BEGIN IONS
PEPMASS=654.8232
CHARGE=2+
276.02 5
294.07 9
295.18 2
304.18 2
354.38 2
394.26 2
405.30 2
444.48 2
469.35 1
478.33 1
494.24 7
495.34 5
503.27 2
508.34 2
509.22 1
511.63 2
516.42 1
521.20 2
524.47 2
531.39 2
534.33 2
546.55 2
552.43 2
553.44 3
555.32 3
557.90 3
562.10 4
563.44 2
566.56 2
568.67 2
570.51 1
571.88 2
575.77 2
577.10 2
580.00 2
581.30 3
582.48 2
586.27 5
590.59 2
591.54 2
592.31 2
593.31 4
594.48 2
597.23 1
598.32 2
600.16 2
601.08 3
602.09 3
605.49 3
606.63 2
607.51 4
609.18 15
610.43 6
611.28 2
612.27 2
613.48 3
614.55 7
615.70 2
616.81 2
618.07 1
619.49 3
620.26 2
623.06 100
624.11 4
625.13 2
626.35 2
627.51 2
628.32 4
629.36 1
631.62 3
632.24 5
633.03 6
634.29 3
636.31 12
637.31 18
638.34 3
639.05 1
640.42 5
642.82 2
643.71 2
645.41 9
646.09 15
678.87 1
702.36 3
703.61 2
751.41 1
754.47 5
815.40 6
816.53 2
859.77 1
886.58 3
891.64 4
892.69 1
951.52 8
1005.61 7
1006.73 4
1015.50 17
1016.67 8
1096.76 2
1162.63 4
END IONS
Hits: {"(+57.02)-M(+15.99)VNHFIAEFK": "80%"}
Annotation: 294.07 [y2], 494.24 [y4], 754.47 [y6], 1005.61 [y8], 555.32 [b4], 702.36 [b5], 815.40 [b6], 886.58 [b7], 1015.50 [b8], 1162.63 [b9], 646.09 [parent-H2O(2+)], 816.53 [b6 M+1], 1006.73 [y8 M+1], 1016.67 [b8 M+1]

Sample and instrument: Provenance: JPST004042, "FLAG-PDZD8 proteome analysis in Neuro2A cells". Sample from Mus musculus. FLAG immunoprecipitation from whole cell extracts, SDS-PAGE with silver staining, in-gel digestion implied, shotgun LC-MS/MS on an LTQ Orbitrap. The sample: strain: Neuro2A; material: cells; extract: anti-FLAG immunoprecipitate, SDS-PAGE separated. Digested with trypsin. The spectra were recorded on LTQ Orbitrap. MS2 resolution: low (0.5 m/z tolerance).